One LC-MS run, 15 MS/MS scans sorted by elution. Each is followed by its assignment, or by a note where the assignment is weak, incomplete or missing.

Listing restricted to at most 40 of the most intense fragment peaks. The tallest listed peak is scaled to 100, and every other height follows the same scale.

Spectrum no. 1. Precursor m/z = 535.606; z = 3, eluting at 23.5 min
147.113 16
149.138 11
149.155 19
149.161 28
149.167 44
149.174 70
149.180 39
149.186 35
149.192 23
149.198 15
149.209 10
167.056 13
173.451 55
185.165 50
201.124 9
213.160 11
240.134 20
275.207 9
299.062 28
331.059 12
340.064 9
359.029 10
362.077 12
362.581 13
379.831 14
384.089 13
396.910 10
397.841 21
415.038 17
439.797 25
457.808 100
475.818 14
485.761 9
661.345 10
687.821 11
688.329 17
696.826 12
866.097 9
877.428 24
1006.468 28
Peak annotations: 147.113 -> y1 | 185.165 -> a2 | 213.160 -> b2 | 275.207 -> y2 | 661.345 -> y5 | 687.821 -> y11-H2O^2+ | 688.329 -> y11-H2O^2+ 13C | 696.826 -> y11^2+ | 877.428 -> y7 | 1006.468 -> y8
Call: IVEEKETN(+0.98)EEQKK
Estimated probability: 95%
Next best: none found
PTMs: deamidation on N8; Formula: C67H113N17O28; Explained intensity: 21%; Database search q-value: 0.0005; Protein: Bifunctional protein GlmU (glmU, D5RDF8); Neutral mass: 1603.796 Da; Residues the ladder does not order: I1-V2, E3-K5, T7-N8, E9-Q11

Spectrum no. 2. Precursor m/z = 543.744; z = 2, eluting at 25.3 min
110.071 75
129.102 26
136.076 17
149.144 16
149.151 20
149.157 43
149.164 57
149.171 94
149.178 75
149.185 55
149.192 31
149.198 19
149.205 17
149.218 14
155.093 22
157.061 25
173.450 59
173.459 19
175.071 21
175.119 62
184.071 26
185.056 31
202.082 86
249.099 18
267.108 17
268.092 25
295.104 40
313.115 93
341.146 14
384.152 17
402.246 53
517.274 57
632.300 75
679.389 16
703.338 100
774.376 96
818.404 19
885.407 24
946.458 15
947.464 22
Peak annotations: 157.061 -> a2 | 175.119 -> y1 | 185.056 -> b2 | 295.104 -> b3-H2O | 313.115 -> b3 | 384.152 -> b4 | 402.246 -> y3 | 517.274 -> y4 | 632.300 -> y5 | 703.338 -> y6 | 774.376 -> y7 | 885.407 -> y8-NH3
Call: D(-18.01)SQAADDQVR
Estimated probability: 50%
Next best: DS(-18.01)QAADDQVR - 35%
Protein: Major outer membrane protein (HMPREF0397_1003, D5RCR8); Neutral mass: 1085.473 Da

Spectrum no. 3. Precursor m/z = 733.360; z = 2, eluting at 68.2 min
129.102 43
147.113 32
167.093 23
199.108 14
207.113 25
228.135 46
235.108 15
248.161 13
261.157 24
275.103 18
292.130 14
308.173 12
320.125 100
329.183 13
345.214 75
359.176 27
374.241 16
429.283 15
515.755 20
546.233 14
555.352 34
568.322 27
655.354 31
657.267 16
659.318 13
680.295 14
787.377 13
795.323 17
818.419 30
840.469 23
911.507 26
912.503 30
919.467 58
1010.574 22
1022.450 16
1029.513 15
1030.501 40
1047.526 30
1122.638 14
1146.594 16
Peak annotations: 129.102 -> y1-H2O | 147.113 -> y1 | 228.135 -> int. VQ | 261.157 -> y3 | 292.130 -> a3 | 308.173 -> int. H(+57.02)L | 320.125 -> b3 | 329.183 -> int. VQT | 374.241 -> y4 | 515.755 -> y9-NH3^2+ | 546.233 -> int. TYSH(+57.02) | 568.322 -> y5 | 655.354 -> y6 | 818.419 -> y7 | 919.467 -> y8 | 1029.513 -> y9-H2O | 1030.501 -> y9-NH3 | 1047.526 -> y9 | 1146.594 -> y10
Call: DGFVQTYSH(+57.02)LGGK
Estimated probability: 90%
Next best: none found
PTMs: carbamidomethylation on H9; Formula: C65H96N18O21; Explained intensity: 56%; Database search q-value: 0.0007; Protein: Elongation factor Ts (tsf, Q8R600); Neutral mass: 1464.705 Da; Residues the ladder does not order: D1-F3

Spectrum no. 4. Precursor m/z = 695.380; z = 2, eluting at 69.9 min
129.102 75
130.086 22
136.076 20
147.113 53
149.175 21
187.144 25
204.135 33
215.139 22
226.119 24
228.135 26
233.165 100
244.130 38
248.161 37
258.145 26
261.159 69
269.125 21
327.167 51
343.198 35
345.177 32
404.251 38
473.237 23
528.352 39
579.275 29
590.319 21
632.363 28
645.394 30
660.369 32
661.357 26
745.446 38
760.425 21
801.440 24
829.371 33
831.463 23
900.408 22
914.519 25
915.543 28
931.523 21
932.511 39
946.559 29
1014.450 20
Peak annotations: 129.102 -> y1-H2O | 130.086 -> y1-NH3 | 147.113 -> y1 | 226.119 -> b3-H2O | 244.130 -> b3 | 248.161 -> y2 | 258.145 -> int. GVT | 327.167 -> b4-H2O | 343.198 -> int. TAVA | 345.177 -> b4 | 473.237 -> y4-H2O | 590.319 -> y5 | 661.357 -> y6 | 760.425 -> y7 | 831.463 -> y8 | 932.511 -> y9
Call: SGVTLTAVAVQN(+0.98)TK
Estimated probability: 98%
Next best: none found
PTMs: deamidation on N12; Formula: C59H104N16O22; Explained intensity: 42%; Protein: Urocanate reductase (HMPREF0397_1462, D5RE27); Neutral mass: 1388.745 Da; Residues the ladder does not order: S1-V3, V10-N12

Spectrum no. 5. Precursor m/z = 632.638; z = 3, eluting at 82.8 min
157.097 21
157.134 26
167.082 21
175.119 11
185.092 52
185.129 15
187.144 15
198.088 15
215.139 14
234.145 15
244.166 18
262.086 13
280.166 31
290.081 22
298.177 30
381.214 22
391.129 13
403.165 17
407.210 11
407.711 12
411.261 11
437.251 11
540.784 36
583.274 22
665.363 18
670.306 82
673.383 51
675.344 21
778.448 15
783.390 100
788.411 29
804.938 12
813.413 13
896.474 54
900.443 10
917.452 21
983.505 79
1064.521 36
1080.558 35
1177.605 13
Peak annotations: 198.088 -> b3-H2O | 244.166 -> y2 | 673.383 -> y5 | 788.411 -> y6 | 917.452 -> y7 | 1064.521 -> y8 | 1177.605 -> y9
Call: GSATC(+57.02)ELIFEN(+0.98)C(+57.02)RIPK
Estimated probability: 90%
Next best: none found
PTMs: carbamidomethylation on C5, deamidation on N11 and carbamidomethylation on C12; Formula: C80H130N22O27S2; Explained intensity: 17%; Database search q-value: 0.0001; Protein: Acyl-CoA dehydrogenase, C-terminal domain protein (bcd2, D5RDU9); Neutral mass: 1894.892 Da; Residues the ladder does not order: G1-L7, C12-I14, P15-K16

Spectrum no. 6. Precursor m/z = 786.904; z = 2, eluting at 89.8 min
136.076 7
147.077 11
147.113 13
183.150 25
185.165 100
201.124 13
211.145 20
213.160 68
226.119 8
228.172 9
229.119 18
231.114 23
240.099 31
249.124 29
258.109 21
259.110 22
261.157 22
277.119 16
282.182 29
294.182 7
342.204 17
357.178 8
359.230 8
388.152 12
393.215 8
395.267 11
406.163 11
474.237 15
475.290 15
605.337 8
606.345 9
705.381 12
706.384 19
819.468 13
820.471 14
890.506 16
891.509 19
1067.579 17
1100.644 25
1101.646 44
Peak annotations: 136.076 -> immonium Y | 147.113 -> y1 | 249.124 -> a2 | 259.110 -> b2-H2O | 277.119 -> b2 | 388.152 -> b3-H2O | 406.163 -> b3 | 1067.579 -> y9
Call: EFEVSSVENYLKK via the M+1 peak
Estimated probability: 65%
Next best: none found
Neutral mass: 1571.793 Da (M+1 peak)

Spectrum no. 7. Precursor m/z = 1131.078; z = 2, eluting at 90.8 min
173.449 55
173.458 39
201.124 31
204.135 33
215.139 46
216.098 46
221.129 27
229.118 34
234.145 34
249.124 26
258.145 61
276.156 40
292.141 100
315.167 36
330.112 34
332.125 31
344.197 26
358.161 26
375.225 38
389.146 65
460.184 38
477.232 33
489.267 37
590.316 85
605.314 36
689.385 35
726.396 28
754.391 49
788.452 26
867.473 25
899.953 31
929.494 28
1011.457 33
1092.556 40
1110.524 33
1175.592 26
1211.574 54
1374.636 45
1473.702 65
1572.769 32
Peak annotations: 201.124 -> int. VT | 215.139 -> b2 | 216.098 -> int. TN | 221.129 -> int. TF-CO | 229.118 -> int. ID | 249.124 -> int. TF | 258.145 -> y2-H2O | 276.156 -> y2 | 292.141 -> int. PH(+57.02) | 315.167 -> int. VTN | 344.197 -> b3-H2O | 375.225 -> y3 | 477.232 -> int. DYVV | 489.267 -> y4 | 590.316 -> y5 | 689.385 -> y6 | 726.396 -> a6 | 754.391 -> b6 | 788.452 -> y7 | 867.473 -> b7 | 899.953 -> y16^2+ | 1211.574 -> b11 | 1374.636 -> b12 | 1473.702 -> b13 | 1572.769 -> b14
Call: LTFTPH(+57.02)IDGGDYVVVTNVEK
Estimated probability: 35%
Next best: ITFTPH(+57.02)IDGGDYVVVTNVEK - 35%
Neutral mass: 2260.141 Da

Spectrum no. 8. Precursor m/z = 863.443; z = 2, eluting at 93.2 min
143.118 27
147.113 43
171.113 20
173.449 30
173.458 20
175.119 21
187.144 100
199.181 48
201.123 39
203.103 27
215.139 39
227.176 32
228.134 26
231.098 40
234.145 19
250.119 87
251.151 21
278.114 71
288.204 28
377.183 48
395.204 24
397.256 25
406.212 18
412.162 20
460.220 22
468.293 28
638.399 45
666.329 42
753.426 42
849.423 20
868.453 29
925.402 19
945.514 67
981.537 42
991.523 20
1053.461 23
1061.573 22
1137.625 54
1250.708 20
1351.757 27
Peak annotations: none
Call: not identified
Neutral mass: 1724.871 Da

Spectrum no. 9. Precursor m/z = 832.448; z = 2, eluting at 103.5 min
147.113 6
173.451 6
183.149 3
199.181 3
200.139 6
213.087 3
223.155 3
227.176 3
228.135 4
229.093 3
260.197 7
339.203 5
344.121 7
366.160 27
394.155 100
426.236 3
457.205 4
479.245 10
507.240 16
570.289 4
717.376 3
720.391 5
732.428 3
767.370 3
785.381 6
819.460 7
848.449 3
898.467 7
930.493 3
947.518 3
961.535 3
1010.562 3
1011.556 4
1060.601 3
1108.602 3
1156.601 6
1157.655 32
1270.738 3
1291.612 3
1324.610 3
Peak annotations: 147.113 -> y1 | 199.181 -> int. IL-CO | 227.176 -> int. IL | 260.197 -> y2 | 339.203 -> int. PLQ | 366.160 -> a3 | 394.155 -> b3 | 426.236 -> int. PLQS | 479.245 -> a4 | 507.240 -> b4 | 570.289 -> int. PLQSGS | 717.376 -> b6 | 732.428 -> y7 | 819.460 -> y8 | 930.493 -> y9-NH3 | 947.518 -> y9 | 1060.601 -> y10 | 1157.655 -> y11 | 1270.738 -> y12 | 1291.612 -> b12
Call: C(+39.99)LHLPLQSGSSQILK
Estimated probability: 70%
Next best: none found
Neutral mass: 1662.881 Da

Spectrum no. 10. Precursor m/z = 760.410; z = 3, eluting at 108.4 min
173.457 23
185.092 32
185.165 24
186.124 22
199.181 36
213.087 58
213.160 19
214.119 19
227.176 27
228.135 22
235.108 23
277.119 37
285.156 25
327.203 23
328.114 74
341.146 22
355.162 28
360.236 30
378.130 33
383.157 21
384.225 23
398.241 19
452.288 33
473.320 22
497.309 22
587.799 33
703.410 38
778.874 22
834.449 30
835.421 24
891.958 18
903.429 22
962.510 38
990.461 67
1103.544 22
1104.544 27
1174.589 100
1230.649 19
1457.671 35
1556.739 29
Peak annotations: 285.156 -> int. GLN | 327.203 -> int. LNV | 341.146 -> int. PDQ | 360.236 -> y3 | 383.157 -> int. VN(-17.03)GE | 384.225 -> int. GLNV | 398.241 -> b4 | 473.320 -> y4 | 497.309 -> b5 | 587.799 -> y10^2+ | 703.410 -> y6 | 778.874 -> y14^2+ | 834.449 -> y7 | 835.421 -> y15^2+ | 891.958 -> y16^2+ | 962.510 -> y8 | 1174.589 -> y10 | 1457.671 -> y13 | 1556.739 -> y14
Call: LGLNVLLVN(-17.03)GEPDQMTEIGRK
Estimated probability: 70%
Next best: none found
Neutral mass: 2278.208 Da

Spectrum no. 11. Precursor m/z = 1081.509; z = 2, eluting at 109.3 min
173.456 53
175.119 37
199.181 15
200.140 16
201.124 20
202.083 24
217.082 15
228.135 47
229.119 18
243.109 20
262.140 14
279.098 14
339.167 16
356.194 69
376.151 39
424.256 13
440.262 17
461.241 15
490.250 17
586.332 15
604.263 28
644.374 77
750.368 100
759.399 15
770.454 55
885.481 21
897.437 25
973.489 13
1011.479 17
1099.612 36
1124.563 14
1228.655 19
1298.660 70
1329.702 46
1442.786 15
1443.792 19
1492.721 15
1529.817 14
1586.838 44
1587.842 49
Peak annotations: 202.083 -> b2 | 262.140 -> y2 | 490.250 -> y4 | 750.368 -> y6 | 897.437 -> y7 | 1011.479 -> y8 | 1124.563 -> y9
Call: NSTDYDIEVINFPYDIDK via the M+1 peak
Estimated probability: 90%
Next best: none found
PTMs: none; Formula: C97H141N21O35; Explained intensity: 18%; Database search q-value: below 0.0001; Protein: DUF452 domain-containing protein (HMPREF0397_1309, D5RDM4); Neutral mass: 2161.003 Da (M+1 peak); Residues the ladder does not order: N1-S2, T3-V9, P13-Y14, D15-I16, D17-K18

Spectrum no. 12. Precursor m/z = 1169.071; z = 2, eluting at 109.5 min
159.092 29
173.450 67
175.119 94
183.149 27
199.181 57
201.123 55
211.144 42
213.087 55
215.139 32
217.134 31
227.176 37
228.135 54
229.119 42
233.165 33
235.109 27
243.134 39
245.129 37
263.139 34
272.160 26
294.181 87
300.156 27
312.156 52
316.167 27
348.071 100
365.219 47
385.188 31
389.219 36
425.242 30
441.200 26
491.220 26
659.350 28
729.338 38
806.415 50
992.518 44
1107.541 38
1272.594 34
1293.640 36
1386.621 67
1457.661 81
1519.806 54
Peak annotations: 213.087 -> b2 | 272.160 -> int. ASL | 294.181 -> y2 | 312.156 -> b3 | 316.167 -> int. APF | 365.219 -> y3 | 425.242 -> b4 | 729.338 -> b13^2+ | 1386.621 -> b12 | 1457.661 -> b13
Call: PDVLIDREMSDDAPFASLAFK
Estimated probability: 90%
Next best: none found
PTMs: none; Formula: C104H161N25O34S; Explained intensity: 29%; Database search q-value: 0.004; Protein: Elongation factor G (fusA, D5RDY1); Neutral mass: 2336.127 Da; Cleavage: one end was not made by the enzyme; Residues the ladder does not order: P1-D2, I5-D12, P14-L18, F20-K21

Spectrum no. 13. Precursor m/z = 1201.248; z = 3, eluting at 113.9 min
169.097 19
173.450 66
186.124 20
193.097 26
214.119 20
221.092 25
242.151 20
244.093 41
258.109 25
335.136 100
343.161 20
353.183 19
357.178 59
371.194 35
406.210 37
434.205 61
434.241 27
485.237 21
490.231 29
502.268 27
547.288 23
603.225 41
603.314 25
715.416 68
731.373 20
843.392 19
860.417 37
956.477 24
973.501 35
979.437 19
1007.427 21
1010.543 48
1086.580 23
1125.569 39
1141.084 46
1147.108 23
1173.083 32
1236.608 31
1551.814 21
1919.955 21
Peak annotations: 193.097 -> a2 | 221.092 -> b2 | 335.136 -> b3 | 357.178 -> int. IQN(+0.98) | 406.210 -> a4 | 434.205 -> b4 | 434.241 -> y3 | 547.288 -> b5 | 603.225 -> int. PM(+15.99)GWD | 715.416 -> y6 | 1010.543 -> y9 | 1125.569 -> y10 | 1236.608 -> y11-NH3 | 1919.955 -> y18
Call: GYNVLQPM(+15.99)GWDSFGLPAENAAIQN(+0.98)GTHPAIWTK via the M+1 peak
Estimated probability: 90%
Next best: none found
PTMs: oxidation on M8 and deamidation on N24; Formula: C163H238N42O49S; Explained intensity: 46%; Protein: Leucine--tRNA ligase (leuS, Q8RIQ3); Neutral mass: 3600.722 Da (M+1 peak); Residues the ladder does not order: G1-Y2, Q6-L15, P16-Q23, G25-H27, P28-I30, W31-K33

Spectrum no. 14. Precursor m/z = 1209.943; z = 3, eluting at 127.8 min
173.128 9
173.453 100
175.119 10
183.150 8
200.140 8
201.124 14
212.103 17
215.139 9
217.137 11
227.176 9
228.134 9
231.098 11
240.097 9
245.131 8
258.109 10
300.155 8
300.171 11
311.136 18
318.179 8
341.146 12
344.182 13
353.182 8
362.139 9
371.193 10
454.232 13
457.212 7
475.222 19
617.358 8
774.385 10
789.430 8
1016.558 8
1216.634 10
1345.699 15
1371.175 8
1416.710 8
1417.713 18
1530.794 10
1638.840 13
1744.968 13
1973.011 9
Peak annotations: 217.137 -> a2 | 245.131 -> b2 | 318.179 -> y3 | 457.212 -> b4-H2O | 475.222 -> b4 | 617.358 -> y6 | 774.385 -> b6 | 1638.840 -> y14
Call: IMTEIWIPNELSEM(+15.99)ALTPC(+57.02)VHLTQWSVIGNK via the M+1 peak
Estimated probability: 45%
Next best: IMTEIWIPN(+0.98)ELSEM(+15.99)ALTPC(+57.02)VHLTQWSVIGNK - 15%
Neutral mass: 3626.807 Da (M+1 peak)

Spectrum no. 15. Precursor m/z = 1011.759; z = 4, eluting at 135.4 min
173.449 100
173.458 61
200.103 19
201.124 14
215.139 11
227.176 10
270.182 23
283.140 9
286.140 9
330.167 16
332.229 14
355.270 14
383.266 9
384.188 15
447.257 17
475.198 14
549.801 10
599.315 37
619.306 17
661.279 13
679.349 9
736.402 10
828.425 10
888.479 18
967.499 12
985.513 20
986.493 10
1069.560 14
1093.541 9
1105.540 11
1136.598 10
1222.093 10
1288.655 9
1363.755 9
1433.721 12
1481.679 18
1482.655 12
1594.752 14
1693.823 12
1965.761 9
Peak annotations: 201.124 -> a2 | 330.167 -> a3 | 599.315 -> b5 | 619.306 -> y7 | 888.479 -> y10 | 1105.540 -> b20-H2O^2+ | 1288.655 -> y14
Call: DLEIQYVKDDETVHAVN(+0.98)GISVDIAEGETLGLVGETGAGK via the M+1 peak
Estimated probability: 35%
Next best: DLEIQYVKDDETVHAVNGISVDIAEGETLGLVGETGAGK via the M+2 peak - 15%; DLEIQ(+0.98)YVKDDETVHAVNGISVDIAEGETLGLVGETGAGK via the M+1 peak - 10%
Neutral mass: 4043.007 Da (M+1 peak)

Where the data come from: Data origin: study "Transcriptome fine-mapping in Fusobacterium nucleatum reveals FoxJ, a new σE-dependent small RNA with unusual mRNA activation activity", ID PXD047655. The sample comes from Fusobacterium nucleatum subsp. nucleatum ATCC 23726. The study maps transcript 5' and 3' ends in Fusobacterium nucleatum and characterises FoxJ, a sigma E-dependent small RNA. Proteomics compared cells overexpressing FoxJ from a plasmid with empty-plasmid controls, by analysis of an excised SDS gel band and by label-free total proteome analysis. Sample details: strain: ATCC 23726; material: cells; genome: NZ_CP028109.1. Proteolytic enzyme: trypsin. MS2 spectra: HCD, acquired on Orbitrap Fusion.